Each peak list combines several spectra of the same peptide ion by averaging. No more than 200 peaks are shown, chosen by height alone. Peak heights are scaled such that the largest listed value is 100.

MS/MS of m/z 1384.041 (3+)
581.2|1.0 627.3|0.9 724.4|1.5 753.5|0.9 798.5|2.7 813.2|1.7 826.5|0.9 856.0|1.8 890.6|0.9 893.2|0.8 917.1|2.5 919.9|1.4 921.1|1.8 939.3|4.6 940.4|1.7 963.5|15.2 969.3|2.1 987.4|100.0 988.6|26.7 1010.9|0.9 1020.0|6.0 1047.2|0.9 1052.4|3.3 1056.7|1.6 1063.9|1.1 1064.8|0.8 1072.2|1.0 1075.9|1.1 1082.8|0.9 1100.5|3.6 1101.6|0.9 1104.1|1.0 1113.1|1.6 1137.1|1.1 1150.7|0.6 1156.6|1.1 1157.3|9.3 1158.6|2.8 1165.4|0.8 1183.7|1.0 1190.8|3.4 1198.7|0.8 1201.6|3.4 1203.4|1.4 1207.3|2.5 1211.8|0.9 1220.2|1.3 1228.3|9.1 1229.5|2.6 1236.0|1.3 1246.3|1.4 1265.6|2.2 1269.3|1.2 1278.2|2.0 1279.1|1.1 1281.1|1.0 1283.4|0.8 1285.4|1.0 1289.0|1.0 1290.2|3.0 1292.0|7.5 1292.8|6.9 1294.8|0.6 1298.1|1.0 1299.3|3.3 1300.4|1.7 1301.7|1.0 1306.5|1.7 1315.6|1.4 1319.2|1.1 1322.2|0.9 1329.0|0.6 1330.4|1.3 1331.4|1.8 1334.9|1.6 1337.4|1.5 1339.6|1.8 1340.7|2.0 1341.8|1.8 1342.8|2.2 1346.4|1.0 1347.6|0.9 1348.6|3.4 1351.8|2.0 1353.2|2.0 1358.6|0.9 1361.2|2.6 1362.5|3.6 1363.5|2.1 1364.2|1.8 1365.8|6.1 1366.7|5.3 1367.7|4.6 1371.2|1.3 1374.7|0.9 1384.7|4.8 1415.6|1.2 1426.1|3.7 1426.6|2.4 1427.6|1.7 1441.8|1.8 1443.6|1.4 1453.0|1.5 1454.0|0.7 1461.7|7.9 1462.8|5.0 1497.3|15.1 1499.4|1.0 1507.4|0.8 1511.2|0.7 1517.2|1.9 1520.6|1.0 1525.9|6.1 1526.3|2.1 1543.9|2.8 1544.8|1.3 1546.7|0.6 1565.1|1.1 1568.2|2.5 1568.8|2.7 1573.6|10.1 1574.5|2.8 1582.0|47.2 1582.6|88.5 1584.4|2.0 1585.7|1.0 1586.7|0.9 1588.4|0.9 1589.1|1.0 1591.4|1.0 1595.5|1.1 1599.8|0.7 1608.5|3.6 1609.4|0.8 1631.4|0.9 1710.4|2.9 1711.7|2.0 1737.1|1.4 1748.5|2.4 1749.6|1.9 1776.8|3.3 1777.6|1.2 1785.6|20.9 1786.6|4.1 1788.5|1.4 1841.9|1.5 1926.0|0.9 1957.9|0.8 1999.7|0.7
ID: Q[Gln->pyro-Glu]GLGELPGTVESLQEQVHLLLSQDPAQAAGLPPQDFLDR (secure)
Molecular formula: C183H289N49O61
Theoretical neutral mass: 4149.1019 Da
Matched intensity: 56%
Bond coverage: 10 of 38
Order not shown by the fragments: Q1-L6, P7-E11, S12-V17, H18-L20, S22-Q27, P32-R39
Annotation:
963.5  y18²⁺
969.3  y8-H2O
987.4  y8
988.6  y8 iso1
1020.0  y19²⁺
1100.5  y9
1101.6  y9 iso1
1157.3  y10
1201.6  y22²⁺
1228.3  y11 or y34³⁺
1299.3  y12
1300.4  y12 iso1
1426.1  b27²⁺
1461.7  b28²⁺
1497.3  b29²⁺
1525.9  b30²⁺
1543.9  y28²⁺
1573.6  b31-NH3²⁺ or b31-H2O²⁺
1582.6  b31²⁺
1748.5  b17
1749.6  b17 iso1
1785.6  y33²⁺

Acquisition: Sample source (organism): Rattus norvegicus. Fragmentation: CID. Low-resolution MS/MS; allow 0.5 m/z on fragment masses.